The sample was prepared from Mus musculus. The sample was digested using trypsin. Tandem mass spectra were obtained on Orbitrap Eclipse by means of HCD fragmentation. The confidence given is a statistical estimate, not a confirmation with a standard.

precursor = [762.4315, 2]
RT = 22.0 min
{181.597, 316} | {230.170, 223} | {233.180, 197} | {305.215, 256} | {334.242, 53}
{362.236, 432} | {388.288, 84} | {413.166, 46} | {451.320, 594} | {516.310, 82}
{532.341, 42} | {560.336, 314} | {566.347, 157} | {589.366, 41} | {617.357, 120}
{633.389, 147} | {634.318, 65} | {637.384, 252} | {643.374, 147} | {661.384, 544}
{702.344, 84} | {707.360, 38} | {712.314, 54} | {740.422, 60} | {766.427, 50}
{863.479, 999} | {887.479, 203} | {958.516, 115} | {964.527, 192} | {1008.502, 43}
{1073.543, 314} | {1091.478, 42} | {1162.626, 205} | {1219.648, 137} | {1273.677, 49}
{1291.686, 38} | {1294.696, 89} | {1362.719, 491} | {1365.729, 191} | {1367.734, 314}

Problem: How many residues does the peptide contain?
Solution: It contains 9 residues.

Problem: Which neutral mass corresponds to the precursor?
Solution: Result 1522.848 Da; calc: (m/z − 1.00728) × 2.

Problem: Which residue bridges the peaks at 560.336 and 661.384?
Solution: The gap comes to 101.048. The residue that fits is threonine (T), residue mass 101.048.

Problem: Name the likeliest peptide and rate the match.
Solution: [+304.2071]-GPTTPEADK[+304.2071] [near certain]

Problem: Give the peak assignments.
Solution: 305.22 -> cleaved tag, 334.24 -> a1+, 362.24 -> b1+, 413.17 -> internal PEAD, 451.32 -> y1+, 532.34 -> a3+, 560.34 -> b3+, 566.35 -> y2+, 633.39 -> a4+, 637.38 -> y3+, 643.37 -> b4-H2O+, 661.38 -> b4+, 740.42 -> b5-H2O+, 766.43 -> y4+, 863.48 -> y5+, 887.48 -> b6+, 958.52 -> b7+, 964.53 -> y6+, 1073.54 -> b8+, 1162.63 -> y8+

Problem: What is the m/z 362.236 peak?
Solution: For m/z 362.236, the assignment is b1+: the first residue (G), charge 1+.

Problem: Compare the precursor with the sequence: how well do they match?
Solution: The mass error is -0.2 ppm, as the calculated m/z is 762.4317.

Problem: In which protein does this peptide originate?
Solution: Glutamate dehydrogenase 1, mitochondrial (Glud1, P26443), residues 407 to 415.